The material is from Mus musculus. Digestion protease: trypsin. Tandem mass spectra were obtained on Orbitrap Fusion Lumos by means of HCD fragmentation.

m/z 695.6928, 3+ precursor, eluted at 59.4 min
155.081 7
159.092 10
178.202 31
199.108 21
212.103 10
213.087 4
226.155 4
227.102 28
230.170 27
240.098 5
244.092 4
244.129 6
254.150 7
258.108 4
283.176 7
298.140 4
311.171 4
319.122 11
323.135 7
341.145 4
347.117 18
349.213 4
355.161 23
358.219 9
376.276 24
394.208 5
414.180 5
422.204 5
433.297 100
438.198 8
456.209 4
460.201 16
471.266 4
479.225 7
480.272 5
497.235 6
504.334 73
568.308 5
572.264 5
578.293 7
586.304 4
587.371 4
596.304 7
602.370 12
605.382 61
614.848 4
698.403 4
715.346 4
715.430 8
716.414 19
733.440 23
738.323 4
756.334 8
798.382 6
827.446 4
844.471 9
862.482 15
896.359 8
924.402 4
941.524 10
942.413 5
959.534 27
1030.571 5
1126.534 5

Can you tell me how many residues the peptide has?
Number of residues: 18.

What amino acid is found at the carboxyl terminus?
Lysine, i.e. K.

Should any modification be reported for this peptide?
Yes, it has carbamidomethylation on C8 and a TMT 6/10/11-plex tag on K18.

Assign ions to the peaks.
376.28 (y1 +K[TMT6plex]), 433.30 (y2 +G), 504.33 (y3 +A), 605.38 (y4 +T), 733.44 (y5 +Q), 862.48 (y6 +E), 959.53 (y7 +P), 480.27 (y7^2), 1030.57 (y8 +A), 497.24 (b6), 596.30 (b7 +V), 756.33 (b8 +C[Carbamidomethyl]), 942.41 (b9 +W), 1126.53 (b11 +LA), 587.37 (y4-H2O), 715.43 (y5-H2O), 716.41 (y5-NH3), 358.22 (y5-H2O^2), 844.47 (y6-H2O), 941.52 (y7-H2O), 471.27 (y7-H2O^2), 422.20 (b5-H2O), 479.23 (b6-H2O), 578.29 (b7-H2O), 738.32 (b8-H2O), 924.40 (b9-H2O), 568.31 (a7), 155.08 (GP internal), 199.11 (PE-CO internal), 212.10 (GPG internal), 227.10 (PE internal), 240.10 (EQ-H2O internal), 244.09 (GEG internal), 254.15 (PGV internal), 258.11 (EQ internal), 298.14 (APE internal), 311.17 (GPGV internal), 319.12 (C[Carbamidomethyl]W-CO internal), 341.15 (GEGP internal), 347.12 (C[Carbamidomethyl]W internal), 355.16 (PEQ internal), 414.18 (PGVC[Carbamidomethyl] internal), 456.21 (PEQT internal), 460.20 (C[Carbamidomethyl]WL internal), 159.09 (immonium W), 230.17 (intact tag)

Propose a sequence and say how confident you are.
#1 VGEGPGVC[Carbamidomethyl]WLAPEQTAGK[TMT6plex]	99%

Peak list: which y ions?
y1, y2, y3, y4, y5, y6, y7 and y8.

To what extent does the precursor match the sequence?
The deviation from the calculated m/z of 695.6927 is +0.1 ppm.

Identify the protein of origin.
Aminopeptidase B (Rnpep, Q8VCT3), residues 144 to 161.